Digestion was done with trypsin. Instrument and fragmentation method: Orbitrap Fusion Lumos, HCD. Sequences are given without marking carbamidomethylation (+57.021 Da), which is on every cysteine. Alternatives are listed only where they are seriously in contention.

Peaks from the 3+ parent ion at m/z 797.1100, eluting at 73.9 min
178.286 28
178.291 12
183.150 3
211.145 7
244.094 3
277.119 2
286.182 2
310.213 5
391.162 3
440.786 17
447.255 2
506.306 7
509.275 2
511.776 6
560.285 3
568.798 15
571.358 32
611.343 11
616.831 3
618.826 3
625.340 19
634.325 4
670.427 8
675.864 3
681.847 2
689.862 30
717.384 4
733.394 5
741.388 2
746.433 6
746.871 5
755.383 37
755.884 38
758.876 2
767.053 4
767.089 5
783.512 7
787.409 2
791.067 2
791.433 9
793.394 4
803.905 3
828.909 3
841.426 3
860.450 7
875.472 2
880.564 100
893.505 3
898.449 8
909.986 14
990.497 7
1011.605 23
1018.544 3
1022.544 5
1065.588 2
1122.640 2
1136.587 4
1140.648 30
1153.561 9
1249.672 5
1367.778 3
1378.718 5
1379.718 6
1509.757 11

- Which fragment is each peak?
  - 183.150: int(PL-CO)
- 211.145: int(PL)
- 244.094: int(EN)
- 277.119: int(FE)
- 286.182: y5++
- 310.213: int(PLV)
- 391.162: int(FEN)
- 440.786: y8++
- 447.255: b8++
- 506.306: y9++
- 511.776: b9++
- 560.285: b10-NH3++
- 568.798: b10++
- 571.358: y5
- 616.831: b11-NH3++
- 625.340: b11++
- 670.427: y6
- 689.862: b12++
- 746.433: b7
- 746.871: b13-NH3++
- 755.383: b13++
- 755.884: b13++ isotope
- 783.512: y7
- 791.433: parent-NH3+++
- 803.905: b14++
- 860.450: b15++
- 880.564: y8
- 893.505: b8
- 909.986: b16++
- 1011.605: y9
- 1022.544: b9
- 1122.640: y10-H2O
- 1136.587: b10
- 1140.648: y10
- 1249.672: b11
- 1367.778: y12
- 1378.718: b12
- 1379.718: b12 isotope
- 1509.757: b13

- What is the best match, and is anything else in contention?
  HKGPLNVFENIEMPLVPVLSR
Est. probability: 0.99

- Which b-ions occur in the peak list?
  b7, b8, b9, b10, b11, b12, b13, b14, b15 and b16.

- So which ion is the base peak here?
  m/z 880.564, ion y8, the last 8 residues (PLVPVLSR), charge 1+.

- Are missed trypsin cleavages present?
  The enzyme failed to cut after K2, giving a count of 1.